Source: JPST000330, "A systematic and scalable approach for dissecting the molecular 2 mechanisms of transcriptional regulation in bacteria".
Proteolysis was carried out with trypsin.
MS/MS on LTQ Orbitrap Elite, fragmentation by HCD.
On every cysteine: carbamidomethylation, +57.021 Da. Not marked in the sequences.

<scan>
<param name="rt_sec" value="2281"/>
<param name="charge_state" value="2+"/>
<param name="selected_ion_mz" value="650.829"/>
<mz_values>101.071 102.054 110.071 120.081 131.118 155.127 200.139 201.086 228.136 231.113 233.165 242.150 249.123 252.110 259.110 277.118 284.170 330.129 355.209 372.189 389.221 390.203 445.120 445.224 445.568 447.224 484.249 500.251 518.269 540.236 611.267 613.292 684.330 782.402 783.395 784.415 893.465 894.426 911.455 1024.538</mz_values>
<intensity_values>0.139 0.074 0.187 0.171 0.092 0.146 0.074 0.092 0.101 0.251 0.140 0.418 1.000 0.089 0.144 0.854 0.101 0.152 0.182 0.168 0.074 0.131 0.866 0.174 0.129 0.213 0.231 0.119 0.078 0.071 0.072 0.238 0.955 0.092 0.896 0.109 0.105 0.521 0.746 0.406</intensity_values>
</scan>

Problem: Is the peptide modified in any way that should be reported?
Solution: Yes, a heavy SILAC label on K11.

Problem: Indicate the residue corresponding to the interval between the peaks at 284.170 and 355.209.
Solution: The gap equals 71.039 and corresponds to alanine (A), which has a residue mass of 71.037.

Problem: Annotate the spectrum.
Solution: 101.071 -> imm Q; 102.054 -> a(1); 120.081 -> imm F; 155.127 -> y(1); 200.139 -> int QV-CO; 201.086 -> int AE; 228.136 -> int QV; 242.150 -> int IQ; 249.123 -> a(2); 259.110 -> b(2)-H2O; 277.118 -> b(2); 284.170 -> y(2); 330.129 -> int AEE; 355.209 -> y(3); 372.189 -> b(3)-H2O; 389.221 -> int FIQ; 390.203 -> b(3); 447.224 -> y(8)-H2O++; 484.249 -> y(4); 500.251 -> b(4)-H2O; 613.292 -> y(5); 684.330 -> y(6); 783.395 -> y(7); 894.426 -> y(8)-NH3; 911.455 -> y(8); 1024.538 -> y(9)

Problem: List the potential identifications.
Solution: EFIQVAEEAEK[Label:13C(6)15N(2)] - 99%

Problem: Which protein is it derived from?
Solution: Phosphoserine aminotransferase (serC, Q8XEA7), residues 45 to 55.

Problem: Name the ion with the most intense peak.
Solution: The ion a(2) accounts for m/z 249.123: the first 2 residues (EF), charge 1+, minus CO.

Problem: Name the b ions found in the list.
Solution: b2 and b3.